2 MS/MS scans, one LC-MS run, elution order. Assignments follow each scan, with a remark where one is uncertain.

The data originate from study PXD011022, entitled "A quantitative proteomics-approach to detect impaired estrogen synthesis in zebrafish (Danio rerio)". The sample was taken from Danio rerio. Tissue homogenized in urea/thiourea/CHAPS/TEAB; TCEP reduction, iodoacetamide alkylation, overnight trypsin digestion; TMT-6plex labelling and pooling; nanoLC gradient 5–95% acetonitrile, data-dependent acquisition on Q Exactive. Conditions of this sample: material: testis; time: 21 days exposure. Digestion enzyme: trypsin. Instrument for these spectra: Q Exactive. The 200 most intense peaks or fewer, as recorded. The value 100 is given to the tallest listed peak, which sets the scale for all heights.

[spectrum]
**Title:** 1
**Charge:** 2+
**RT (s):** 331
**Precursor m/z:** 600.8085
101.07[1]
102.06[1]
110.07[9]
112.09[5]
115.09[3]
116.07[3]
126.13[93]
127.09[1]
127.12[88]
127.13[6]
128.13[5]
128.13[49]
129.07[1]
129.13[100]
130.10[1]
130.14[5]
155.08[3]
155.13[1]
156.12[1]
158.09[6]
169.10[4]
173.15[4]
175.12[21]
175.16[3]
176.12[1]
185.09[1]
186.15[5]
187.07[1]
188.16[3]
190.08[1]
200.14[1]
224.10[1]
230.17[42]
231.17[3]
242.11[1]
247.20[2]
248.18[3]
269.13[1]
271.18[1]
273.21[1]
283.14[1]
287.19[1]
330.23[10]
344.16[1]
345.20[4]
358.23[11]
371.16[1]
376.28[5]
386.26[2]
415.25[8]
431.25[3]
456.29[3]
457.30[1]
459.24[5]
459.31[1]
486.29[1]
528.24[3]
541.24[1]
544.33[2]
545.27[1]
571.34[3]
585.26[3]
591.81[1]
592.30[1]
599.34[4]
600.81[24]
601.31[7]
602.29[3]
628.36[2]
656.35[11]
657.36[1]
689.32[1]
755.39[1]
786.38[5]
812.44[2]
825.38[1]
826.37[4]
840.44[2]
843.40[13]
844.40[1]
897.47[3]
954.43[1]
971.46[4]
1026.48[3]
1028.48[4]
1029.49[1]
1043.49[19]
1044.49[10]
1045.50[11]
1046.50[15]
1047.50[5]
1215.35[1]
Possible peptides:
1. (+229.16)-QGPSGPSGER, probability 0.99
Modified residues: a TMT 6/10/11-plex tag on the N-terminus
Monoisotopic mass: 1199.6098 Da
Cleavages seen: 7 of 9
Observed mass: 1199.602 Da
Fragment annotation: 129.13: tag reporter, 126.13: tag reporter, 127.12: tag reporter, 128.13: tag reporter, 230.17: intact tag, 600.81: parent^2, 175.12: y1, 843.40: y9, 358.23: b1, 656.35: b5, 330.23: a1, 415.25: b2, 601.31: parent^2 M+1, 127.13: tag reporter, 158.09: y1-17, 128.13: tag reporter, 112.09: imm. R-17, 786.38: y8, 130.14: tag reporter, 826.37: y9-17, 585.26: y6-17, 897.47: b8, 528.24: y5-17, 231.17: intact tag M+1, 812.44: a7, 840.44: b7, 628.36: a5, 224.10: internal GPS-18, 591.81: parent-18^2, 844.40: y9 M+1, 689.32: y7, 371.16: internal PSGE, 102.06: imm. E, 825.38: y9-18, 101.07: imm. Q, 657.36: b5 M+1, 242.11: internal GPS, 344.16: y3-17, 545.27: y5, 176.12: y1 M+1

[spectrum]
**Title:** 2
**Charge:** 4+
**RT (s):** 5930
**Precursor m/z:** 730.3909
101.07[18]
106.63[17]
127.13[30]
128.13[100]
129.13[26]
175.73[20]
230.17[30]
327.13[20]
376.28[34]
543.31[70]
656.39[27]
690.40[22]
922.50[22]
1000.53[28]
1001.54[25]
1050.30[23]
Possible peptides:
1. (+229.16)-QQGIQESLIQSDAQALFAAGEQK(+229.16), probability 0.60
Observed mass: 2917.534 Da
Fragment annotation: 128.13: tag reporter, 543.31: b3, 376.28: y1, 127.13: tag reporter, 230.17: intact tag, 1000.53: b7, 656.39: b4, 129.13: tag reporter, 1001.54: b7 M+1, 690.40: y4, 101.07: imm. Q